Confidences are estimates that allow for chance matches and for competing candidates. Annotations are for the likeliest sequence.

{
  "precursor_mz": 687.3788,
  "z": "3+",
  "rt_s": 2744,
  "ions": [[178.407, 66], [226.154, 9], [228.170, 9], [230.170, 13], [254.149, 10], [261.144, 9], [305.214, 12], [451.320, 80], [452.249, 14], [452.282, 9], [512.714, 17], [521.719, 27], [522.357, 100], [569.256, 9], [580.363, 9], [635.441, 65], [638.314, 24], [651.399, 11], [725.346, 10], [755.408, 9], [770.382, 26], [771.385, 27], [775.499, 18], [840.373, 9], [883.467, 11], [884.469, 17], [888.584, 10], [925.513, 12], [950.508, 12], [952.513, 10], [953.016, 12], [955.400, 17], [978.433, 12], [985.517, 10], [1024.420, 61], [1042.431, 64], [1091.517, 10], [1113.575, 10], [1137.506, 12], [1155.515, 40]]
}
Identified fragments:
  451.320 y1
  522.357 y2
  635.441 y3
  452.249 b1
  638.314 b3
  725.346 b4
  840.373 b5
  955.400 b6
  1042.431 b7
  1155.515 b8
  775.499 y4-NH3
  888.584 y5-NH3
  978.433 b7-CH4SO
  1024.420 b7-H2O
  1091.517 b8-CH4SO
  1137.506 b8-H2O
  305.214 cleaved tag
Likeliest peptide: (tmtpro)-M(ox)GESDDSILR(cit)LAK(tmtpro)
Confidence: 90%
Formula: C75[13C]14H152N18[15N]4O30S | Monoisotopic mass: 2059.1117 Da | Explained intensity: 61% | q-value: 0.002 | Taxon: Homo sapiens | Precursor neutral mass: 2059.115 Da | Residues the ladder does not order: G2-E3, L9-R10

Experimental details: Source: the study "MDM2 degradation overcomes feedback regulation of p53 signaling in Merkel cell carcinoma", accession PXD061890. This sample is of Homo sapiens origin. Digestion of the proteins employed trypsin. Mass spectrometer Orbitrap Fusion Lumos, fragmentation HCD.